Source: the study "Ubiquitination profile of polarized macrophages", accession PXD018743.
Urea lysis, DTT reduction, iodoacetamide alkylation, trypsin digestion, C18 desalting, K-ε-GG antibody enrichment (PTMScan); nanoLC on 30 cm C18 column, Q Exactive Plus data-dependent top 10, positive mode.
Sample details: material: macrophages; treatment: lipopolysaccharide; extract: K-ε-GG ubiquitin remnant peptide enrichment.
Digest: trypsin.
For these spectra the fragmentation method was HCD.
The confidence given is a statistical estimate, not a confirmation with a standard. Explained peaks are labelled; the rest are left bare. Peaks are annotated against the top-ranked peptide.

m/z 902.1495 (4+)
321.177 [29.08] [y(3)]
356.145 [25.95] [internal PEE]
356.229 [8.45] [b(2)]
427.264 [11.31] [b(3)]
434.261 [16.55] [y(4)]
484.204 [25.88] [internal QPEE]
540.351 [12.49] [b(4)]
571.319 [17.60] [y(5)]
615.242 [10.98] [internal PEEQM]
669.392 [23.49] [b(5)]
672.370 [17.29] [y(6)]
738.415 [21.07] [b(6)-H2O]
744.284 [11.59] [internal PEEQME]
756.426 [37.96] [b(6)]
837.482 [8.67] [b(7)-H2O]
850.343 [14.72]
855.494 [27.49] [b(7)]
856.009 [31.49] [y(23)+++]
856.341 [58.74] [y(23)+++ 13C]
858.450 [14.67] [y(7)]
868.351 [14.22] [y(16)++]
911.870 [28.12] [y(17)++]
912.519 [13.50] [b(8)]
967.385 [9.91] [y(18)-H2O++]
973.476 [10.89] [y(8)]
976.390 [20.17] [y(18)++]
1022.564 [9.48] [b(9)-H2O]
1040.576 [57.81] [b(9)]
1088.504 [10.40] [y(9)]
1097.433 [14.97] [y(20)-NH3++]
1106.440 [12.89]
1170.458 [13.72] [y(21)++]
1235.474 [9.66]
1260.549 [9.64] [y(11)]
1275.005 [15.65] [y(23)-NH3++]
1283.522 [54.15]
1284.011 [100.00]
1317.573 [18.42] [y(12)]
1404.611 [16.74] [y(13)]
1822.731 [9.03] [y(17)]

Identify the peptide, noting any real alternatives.
K(gg)IALESVGQPEEQMESGNC(cam)SGGDDDWTHLSSK - confident, 99%

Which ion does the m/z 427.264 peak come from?
m/z 427.264 is assigned as b(3), that is, the first 3 residues (KIA), charge 1+.

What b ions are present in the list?
b2, b3, b4, b5, b6, b7, b8 and b9.

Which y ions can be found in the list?
y3, y4, y5, y6, y7, y8, y9, y11, y12, y13, y16, y17, y18, y21 and y23.

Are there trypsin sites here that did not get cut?
There are none.